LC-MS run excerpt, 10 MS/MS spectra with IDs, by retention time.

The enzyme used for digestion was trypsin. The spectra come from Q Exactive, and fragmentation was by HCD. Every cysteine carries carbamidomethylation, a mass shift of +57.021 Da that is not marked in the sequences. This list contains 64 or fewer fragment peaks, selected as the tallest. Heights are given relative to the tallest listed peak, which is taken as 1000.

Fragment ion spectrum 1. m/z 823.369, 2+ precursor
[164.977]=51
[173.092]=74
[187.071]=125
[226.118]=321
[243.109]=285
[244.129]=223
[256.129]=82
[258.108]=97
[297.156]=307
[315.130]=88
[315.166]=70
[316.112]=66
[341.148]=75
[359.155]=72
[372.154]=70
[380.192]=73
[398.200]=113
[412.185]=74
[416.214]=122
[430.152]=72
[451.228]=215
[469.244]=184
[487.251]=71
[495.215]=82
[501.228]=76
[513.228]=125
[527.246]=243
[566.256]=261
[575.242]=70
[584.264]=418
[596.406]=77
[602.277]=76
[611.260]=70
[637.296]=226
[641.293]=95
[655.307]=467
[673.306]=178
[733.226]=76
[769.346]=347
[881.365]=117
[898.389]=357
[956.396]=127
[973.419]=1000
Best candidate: AATATADAPATEQNQEG, probability 90%
Calculated mass: 1644.7227 Da
Intensity explained: 66%
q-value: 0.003
Precursor neutral mass: 1644.723 Da
Assigned peaks: internal AT = 173.092, y2-H2O = 187.071, b3-H2O = 226.118, internal QN = 243.109, b3 = 244.129, internal EQ = 258.108, b4-H2O = 297.156, y3-H2O = 315.130, b4 = 315.166, y3-NH3 = 316.112, internal TEQ-H2O = 341.148, internal TEQ = 359.155, b5-H2O = 398.200, b5 = 416.214, y4-NH3 = 430.152, b6-H2O = 469.244, b6 = 487.251, internal PATEQ = 527.246, y5 = 575.242, b7-H2O = 584.264, b7 = 602.277, internal PATEQN = 641.293, b8-H2O = 655.307, y9-NH3 = 956.396, y9 = 973.419

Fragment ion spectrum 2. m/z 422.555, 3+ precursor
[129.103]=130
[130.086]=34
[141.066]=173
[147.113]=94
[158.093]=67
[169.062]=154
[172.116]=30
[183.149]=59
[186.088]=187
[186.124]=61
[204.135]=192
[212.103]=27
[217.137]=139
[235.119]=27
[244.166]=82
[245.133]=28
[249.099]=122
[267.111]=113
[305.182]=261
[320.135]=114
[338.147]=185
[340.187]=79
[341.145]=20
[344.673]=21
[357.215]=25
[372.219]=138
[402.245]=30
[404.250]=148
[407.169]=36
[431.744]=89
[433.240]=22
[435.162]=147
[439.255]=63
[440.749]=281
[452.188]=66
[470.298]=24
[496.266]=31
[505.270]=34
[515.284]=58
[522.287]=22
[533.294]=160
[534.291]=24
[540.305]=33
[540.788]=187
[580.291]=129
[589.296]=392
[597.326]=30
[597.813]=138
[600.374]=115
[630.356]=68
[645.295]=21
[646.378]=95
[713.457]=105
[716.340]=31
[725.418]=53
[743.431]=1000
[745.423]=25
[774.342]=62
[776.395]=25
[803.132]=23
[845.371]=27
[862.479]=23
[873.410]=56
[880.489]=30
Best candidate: ANAEHPIEVTGK, probability 99%
Calculated mass: 1264.6412 Da
Intensity explained: 76%
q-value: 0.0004
Precursor neutral mass: 1264.643 Da
Assigned peaks: y1-H2O = 129.103, y1-NH3 = 130.086, y1 = 147.113, a2 = 158.093, b2-NH3 = 169.062, b2 = 186.088, y2-H2O = 186.124, y2 = 204.135, internal HP = 235.119, internal EH-H2O = 249.099, internal EH = 267.111, y3 = 305.182, internal AEH-H2O = 320.135, internal AEH = 338.147, internal PIE = 340.187, y7^2 = 372.219, y4 = 404.250, y8-H2O^2 = 431.744, internal PIEV = 439.255, y8^2 = 440.749, internal NAEH = 452.188, y9-H2O^2 = 496.266, y9^2 = 505.270, y5-H2O = 515.284, y5 = 533.294, internal PIEVT = 540.305, y10^2 = 540.788, y11-NH3^2 = 589.296, internal PIEVTG = 597.326, y11^2 = 597.813, y6 = 646.378, b7-NH3 = 716.340, y7-H2O = 725.418, y7 = 743.431, y8-H2O = 862.479, y8 = 880.489

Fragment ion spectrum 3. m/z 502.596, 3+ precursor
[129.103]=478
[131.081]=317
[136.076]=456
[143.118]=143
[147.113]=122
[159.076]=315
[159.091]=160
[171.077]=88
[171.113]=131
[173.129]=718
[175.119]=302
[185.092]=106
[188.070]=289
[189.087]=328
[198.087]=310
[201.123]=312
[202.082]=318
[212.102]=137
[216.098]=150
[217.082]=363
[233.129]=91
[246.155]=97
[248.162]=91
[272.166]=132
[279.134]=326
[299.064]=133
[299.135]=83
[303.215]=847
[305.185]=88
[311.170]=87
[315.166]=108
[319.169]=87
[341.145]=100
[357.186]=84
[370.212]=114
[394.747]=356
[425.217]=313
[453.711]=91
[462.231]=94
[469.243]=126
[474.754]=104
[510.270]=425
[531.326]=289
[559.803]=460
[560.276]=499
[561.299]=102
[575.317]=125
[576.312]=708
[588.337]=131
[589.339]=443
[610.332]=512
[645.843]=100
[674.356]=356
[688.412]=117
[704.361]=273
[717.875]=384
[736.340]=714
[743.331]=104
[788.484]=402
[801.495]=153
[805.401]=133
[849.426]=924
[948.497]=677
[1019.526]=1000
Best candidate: ASGATVAVLCGTDKR, probability 99%
Calculated mass: 1504.7668 Da
Intensity explained: 61%
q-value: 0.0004
Precursor neutral mass: 1504.766 Da
Assigned peaks: a2 = 131.081, internal VA-CO = 143.118, b2 = 159.076, internal VA = 171.113, internal TV-CO = 173.129, y1 = 175.119, internal TD-CO = 189.087, b3-H2O = 198.087, internal TV = 201.123, b3 = 216.098, internal TD = 217.082, y2 = 303.215, y7^2 = 425.217, b6-H2O = 469.243, y8^2 = 474.754, y9^2 = 510.270, y10^2 = 559.803, y5 = 576.312, y11^2 = 610.332, y12^2 = 645.843, y13^2 = 674.356, y14^2 = 717.875, y6 = 736.340, y7 = 849.426, y8 = 948.497, y9 = 1019.526

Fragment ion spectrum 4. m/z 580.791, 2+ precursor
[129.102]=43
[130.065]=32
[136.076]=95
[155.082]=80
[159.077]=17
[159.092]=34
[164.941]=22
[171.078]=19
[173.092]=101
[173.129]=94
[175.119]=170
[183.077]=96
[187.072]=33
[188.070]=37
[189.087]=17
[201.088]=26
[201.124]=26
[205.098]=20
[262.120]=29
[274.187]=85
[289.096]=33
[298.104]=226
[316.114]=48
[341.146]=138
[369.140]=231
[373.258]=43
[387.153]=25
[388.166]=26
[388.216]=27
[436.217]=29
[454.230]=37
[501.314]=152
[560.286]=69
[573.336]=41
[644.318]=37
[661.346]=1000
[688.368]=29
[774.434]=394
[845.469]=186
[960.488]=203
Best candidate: EADAICQVVR, probability 99%
Calculated mass: 1159.5656 Da
Intensity explained: 77%
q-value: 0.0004
Precursor neutral mass: 1159.567 Da
Assigned peaks: internal AD-CO = 159.077, a2 = 173.092, y1 = 175.119, b2-H2O = 183.077, internal AD = 187.072, b2 = 201.088, y2 = 274.187, internal CQ = 289.096, b3-H2O = 298.104, b3 = 316.114, b4-H2O = 369.140, y3 = 373.258, b4 = 387.153, internal CQV = 388.166, y4 = 501.314, y5-NH3 = 644.318, y5 = 661.346, y6 = 774.434, y7 = 845.469, y8 = 960.488

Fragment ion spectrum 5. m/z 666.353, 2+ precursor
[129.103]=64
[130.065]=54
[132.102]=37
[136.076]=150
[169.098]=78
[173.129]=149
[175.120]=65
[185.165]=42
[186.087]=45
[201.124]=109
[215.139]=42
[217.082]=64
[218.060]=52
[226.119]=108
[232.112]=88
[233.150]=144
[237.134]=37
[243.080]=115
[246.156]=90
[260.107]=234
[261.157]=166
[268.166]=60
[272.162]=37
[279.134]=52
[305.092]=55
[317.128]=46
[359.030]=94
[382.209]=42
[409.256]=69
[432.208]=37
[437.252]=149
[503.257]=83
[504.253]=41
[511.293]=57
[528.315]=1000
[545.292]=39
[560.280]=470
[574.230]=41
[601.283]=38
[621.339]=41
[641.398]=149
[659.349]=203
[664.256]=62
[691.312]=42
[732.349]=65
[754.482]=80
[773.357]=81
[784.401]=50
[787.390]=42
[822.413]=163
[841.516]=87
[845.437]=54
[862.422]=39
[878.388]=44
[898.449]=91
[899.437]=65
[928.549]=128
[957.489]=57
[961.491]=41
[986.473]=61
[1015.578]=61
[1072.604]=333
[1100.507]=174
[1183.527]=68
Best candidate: VCGSSSLIPAVNK, probability 99%
Calculated mass: 1330.6915 Da
Intensity explained: 41%
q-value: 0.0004
Precursor neutral mass: 1330.691 Da
Assigned peaks: y1-H2O = 129.103, a2 = 232.112, b2 = 260.107, y2 = 261.157, internal PAV = 268.166, internal CGS = 305.092, b3 = 317.128, internal PAVN = 382.209, y5-NH3 = 511.293, y5 = 528.315, y6 = 641.398, b7 = 691.312, y7 = 754.482, y8 = 841.516, y9 = 928.549, y10 = 1015.578, y11 = 1072.604

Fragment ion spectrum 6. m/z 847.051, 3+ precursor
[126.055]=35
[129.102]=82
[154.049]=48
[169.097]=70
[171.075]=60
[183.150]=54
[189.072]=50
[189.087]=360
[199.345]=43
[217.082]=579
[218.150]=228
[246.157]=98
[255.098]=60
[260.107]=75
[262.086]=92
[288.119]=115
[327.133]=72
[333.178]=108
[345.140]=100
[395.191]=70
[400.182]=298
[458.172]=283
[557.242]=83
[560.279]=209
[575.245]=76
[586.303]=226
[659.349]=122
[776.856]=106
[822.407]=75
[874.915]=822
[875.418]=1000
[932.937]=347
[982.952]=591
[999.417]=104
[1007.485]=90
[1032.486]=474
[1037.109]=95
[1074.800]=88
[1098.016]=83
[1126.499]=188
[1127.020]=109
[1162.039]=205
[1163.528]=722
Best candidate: SEAGMVTDPVTCKPTDTMGEVDAK, probability 90%
Calculated mass: 2538.1288 Da
Intensity explained: 74%
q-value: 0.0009
Precursor neutral mass: 2538.131 Da
Assigned peaks: y1-H2O = 129.102, a2 = 189.087, b2 = 217.082, y2 = 218.150, internal AGM = 260.107, internal TC = 262.086, b3 = 288.119, b4-H2O = 327.133, y3 = 333.178, b4 = 345.140, b5-H2O = 458.172, b6-H2O = 557.242, b6 = 575.245, internal PVTCK = 586.303, y14^2 = 776.856, y16^2 = 874.915, y16^2 iso1 = 875.418, y18^2 = 982.952, y19^2 = 1032.486, y20^2 = 1098.016, y22^2 = 1162.039, y11 = 1163.528

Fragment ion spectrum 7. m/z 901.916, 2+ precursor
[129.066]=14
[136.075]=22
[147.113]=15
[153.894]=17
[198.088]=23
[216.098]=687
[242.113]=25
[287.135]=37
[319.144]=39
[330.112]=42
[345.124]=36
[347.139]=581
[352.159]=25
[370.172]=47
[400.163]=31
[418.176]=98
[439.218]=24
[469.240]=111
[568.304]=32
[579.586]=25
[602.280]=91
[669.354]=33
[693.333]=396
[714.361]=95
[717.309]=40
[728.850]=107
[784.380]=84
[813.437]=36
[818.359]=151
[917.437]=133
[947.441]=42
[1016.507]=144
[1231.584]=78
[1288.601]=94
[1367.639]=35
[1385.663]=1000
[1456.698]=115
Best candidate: TNMAPGSQVVTDYYEK, probability 99%
Calculated mass: 1801.8193 Da
Intensity explained: 84%
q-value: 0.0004
Precursor neutral mass: 1801.817 Da
Assigned peaks: imm Y = 136.075, y1 = 147.113, b2-H2O = 198.088, b2 = 216.098, internal PGS = 242.113, a3 = 319.144, b3-NH3 = 330.112, b3 = 347.139, internal PGSQ = 370.172, b4-H2O = 400.163, b4 = 418.176, y3 = 439.218, internal PGSQV = 469.240, y4 = 602.280, y12^2 = 693.333, y5 = 717.309, y13^2 = 728.850, y6 = 818.359, y10 = 1231.584, y11 = 1288.601, y12-H2O = 1367.639, y12 = 1385.663, y13 = 1456.698

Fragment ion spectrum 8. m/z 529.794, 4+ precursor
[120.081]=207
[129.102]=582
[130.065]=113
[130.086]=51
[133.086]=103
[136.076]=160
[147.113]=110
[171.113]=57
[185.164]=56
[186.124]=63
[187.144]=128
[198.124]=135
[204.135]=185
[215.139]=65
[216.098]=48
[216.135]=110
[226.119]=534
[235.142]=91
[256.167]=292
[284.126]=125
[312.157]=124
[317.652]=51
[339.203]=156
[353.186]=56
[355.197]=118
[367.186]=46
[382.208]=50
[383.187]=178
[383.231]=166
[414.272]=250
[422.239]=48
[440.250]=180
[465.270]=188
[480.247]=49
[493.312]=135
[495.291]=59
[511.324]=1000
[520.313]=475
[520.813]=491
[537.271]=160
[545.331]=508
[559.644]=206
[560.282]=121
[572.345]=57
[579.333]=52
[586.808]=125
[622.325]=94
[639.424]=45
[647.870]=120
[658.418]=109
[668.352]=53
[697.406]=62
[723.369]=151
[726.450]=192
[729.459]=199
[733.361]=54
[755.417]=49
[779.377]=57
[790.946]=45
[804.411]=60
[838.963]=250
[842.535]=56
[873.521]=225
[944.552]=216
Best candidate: PQLTPADVHNVAFSKPPIGK, probability 99%
Calculated mass: 2115.1477 Da
Intensity explained: 64%
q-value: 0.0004
Precursor neutral mass: 2115.147 Da
Assigned peaks: imm F = 120.081, y1-H2O = 129.102, y1-NH3 = 130.086, y1 = 147.113, internal VA = 171.113, y2-H2O = 186.124, internal LT-CO = 187.144, a2 = 198.124, y2 = 204.135, internal LT = 215.139, internal SK = 216.135, b2 = 226.119, y5^2 = 256.167, internal PAD = 284.126, b3 = 339.203, internal LTPA = 383.231, y4 = 414.272, b4-H2O = 422.239, b4 = 440.250, y13^3 = 465.270, b9^2 = 480.247, y5 = 511.324, b10^2 = 537.271, y16^3 = 559.644, y11^2 = 579.333, b11^2 = 586.808, b12^2 = 622.325, y6 = 639.424, y12^2 = 647.870, y13^2 = 697.406, b7 = 723.369, y7 = 726.450, y16^2 = 838.963, y8 = 873.521, y9 = 944.552

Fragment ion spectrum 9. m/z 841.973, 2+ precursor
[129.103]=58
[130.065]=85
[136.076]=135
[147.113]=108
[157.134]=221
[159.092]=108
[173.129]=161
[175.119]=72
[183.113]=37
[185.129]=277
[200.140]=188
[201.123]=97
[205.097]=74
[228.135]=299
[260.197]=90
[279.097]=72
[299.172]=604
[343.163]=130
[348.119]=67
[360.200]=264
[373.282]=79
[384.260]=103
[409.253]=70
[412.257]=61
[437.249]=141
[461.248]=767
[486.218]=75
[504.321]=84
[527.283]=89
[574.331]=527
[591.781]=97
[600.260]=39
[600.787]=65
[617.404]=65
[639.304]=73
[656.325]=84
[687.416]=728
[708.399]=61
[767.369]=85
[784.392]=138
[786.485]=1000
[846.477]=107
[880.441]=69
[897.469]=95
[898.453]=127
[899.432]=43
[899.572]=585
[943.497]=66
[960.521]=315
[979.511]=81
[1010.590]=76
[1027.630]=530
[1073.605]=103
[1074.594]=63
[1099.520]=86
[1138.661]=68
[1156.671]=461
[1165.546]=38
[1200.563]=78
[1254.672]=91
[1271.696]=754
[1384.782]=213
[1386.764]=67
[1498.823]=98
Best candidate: ALNLDEQIVLITGGAR, probability 99%
Calculated mass: 1681.9363 Da
Intensity explained: 74%
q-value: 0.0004
Precursor neutral mass: 1681.931 Da
Assigned peaks: a2 = 157.134, y1 = 175.119, b2 = 185.129, internal LN-CO = 200.140, internal LN = 228.135, b3 = 299.172, internal NLD = 343.163, y4 = 360.200, a4 = 384.260, b4 = 412.257, y5 = 461.248, internal LDEQ = 486.218, b5 = 527.283, y6 = 574.331, b6-NH3 = 639.304, b6 = 656.325, y7 = 687.416, b7 = 784.392, y8 = 786.485, b8-NH3 = 880.441, b8 = 897.469, y9 = 899.572, b9-NH3 = 979.511, y10 = 1027.630, y11-H2O = 1138.661, y11 = 1156.671, y12-NH3 = 1254.672, y12 = 1271.696, y13 = 1384.782, y14 = 1498.823

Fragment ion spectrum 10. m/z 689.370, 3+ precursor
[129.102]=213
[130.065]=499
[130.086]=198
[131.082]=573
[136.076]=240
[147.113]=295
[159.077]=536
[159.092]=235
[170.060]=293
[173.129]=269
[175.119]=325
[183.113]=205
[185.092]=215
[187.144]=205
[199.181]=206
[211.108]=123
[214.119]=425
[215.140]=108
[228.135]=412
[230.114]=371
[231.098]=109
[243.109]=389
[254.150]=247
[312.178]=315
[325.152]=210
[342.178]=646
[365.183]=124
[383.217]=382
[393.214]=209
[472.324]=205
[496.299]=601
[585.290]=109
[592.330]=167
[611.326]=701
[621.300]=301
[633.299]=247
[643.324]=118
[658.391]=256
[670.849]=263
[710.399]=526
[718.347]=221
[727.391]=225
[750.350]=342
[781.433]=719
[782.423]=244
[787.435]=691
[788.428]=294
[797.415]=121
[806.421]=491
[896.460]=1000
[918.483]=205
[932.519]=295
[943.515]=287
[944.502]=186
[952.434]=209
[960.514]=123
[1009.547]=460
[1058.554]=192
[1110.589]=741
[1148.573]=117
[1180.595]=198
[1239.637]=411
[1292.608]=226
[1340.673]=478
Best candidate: VNQIGTLTETLDAVDLAHR, probability 99%
Calculated mass: 2065.0804 Da
Intensity explained: 54%
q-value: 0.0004
Precursor neutral mass: 2065.088 Da
Assigned peaks: internal GT-CO = 131.082, internal GT = 159.077, y1 = 175.119, internal TL-CO = 187.144, b2 = 214.119, internal TL = 215.140, internal TE = 231.098, internal NQ = 243.109, y2 = 312.178, b3-NH3 = 325.152, b3 = 342.178, y3 = 383.217, y4 = 496.299, y5 = 611.326, y12^2 = 670.849, y6 = 710.399, y13^2 = 727.391, y7 = 781.433, y15-H2O^2 = 797.415, y15^2 = 806.421, y8 = 896.460, y17-NH3^2 = 918.483, y9 = 1009.547, y10 = 1110.589, y11 = 1239.637, y12 = 1340.673